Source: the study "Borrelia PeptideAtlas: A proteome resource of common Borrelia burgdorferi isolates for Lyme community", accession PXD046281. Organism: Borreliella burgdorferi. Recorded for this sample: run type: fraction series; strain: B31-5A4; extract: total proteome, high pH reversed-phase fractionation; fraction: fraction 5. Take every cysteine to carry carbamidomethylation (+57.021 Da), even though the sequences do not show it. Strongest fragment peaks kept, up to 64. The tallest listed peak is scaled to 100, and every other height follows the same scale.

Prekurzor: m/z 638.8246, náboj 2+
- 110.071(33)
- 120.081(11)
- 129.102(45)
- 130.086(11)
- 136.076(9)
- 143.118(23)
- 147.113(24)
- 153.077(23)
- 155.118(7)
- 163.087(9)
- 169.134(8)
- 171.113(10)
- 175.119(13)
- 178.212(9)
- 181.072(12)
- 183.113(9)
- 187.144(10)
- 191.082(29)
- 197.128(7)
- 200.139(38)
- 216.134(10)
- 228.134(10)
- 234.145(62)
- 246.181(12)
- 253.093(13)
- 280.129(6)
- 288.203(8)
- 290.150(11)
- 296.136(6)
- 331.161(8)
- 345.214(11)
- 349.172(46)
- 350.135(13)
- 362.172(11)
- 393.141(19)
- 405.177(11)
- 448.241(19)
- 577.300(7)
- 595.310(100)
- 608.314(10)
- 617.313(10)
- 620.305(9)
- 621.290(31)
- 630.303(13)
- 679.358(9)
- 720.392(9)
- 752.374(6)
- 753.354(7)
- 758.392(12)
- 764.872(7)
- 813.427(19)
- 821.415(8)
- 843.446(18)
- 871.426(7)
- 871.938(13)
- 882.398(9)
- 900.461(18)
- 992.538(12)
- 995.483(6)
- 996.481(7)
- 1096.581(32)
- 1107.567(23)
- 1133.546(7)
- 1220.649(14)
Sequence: not identified